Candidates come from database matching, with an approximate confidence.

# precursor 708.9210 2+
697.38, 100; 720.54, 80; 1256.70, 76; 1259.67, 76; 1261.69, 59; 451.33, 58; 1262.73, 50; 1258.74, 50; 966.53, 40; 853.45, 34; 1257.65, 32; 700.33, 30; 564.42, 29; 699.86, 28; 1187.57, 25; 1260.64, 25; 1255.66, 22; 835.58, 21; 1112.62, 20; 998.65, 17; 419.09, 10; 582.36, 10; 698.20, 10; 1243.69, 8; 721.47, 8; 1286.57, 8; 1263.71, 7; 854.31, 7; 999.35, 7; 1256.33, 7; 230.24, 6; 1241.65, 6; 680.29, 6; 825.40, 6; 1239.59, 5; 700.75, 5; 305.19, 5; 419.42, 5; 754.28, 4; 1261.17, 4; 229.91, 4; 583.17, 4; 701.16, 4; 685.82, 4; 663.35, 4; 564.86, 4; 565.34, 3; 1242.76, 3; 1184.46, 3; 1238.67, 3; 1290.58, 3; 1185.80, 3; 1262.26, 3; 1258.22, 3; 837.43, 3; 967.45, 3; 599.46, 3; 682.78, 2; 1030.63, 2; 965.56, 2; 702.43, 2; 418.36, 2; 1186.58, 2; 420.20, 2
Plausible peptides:
- [+304.2071]-NYDGVLK[+304.2071] [firm]
PTMs: a TMTpro tag on the N-terminus and a TMTpro tag on K7; Monoisotopic mass: 1415.8270 Da; Precursor mass error: +0.3 ppm; Intensity explained: 44%; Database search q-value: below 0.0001
Peaks accounted for: {"451.33": "y1", "564.42": "y2", "720.54": "y4", "835.58": "y5", "418.36": "y5^2+", "998.65": "y6", "419.09": "b1", "582.36": "b2", "697.38": "b3", "754.28": "b4", "853.45": "b5", "966.53": "b6", "680.29": "b3-17", "700.33": "precursor-18^2+", "583.17": "b2 isotope", "698.20": "b3 isotope", "721.47": "y4 isotope", "854.31": "b5 isotope", "967.45": "b6 isotope"}

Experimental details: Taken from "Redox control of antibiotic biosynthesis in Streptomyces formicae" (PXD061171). Sample: Streptomyces formicae. The sample: material: whole-cell biomass; medium: SFM agar; time: 5 days growth. Proteins were cut into peptides with trypsin. Instrument and fragmentation method: Orbitrap Eclipse, CID. MS2 resolution: low (0.5 m/z tolerance).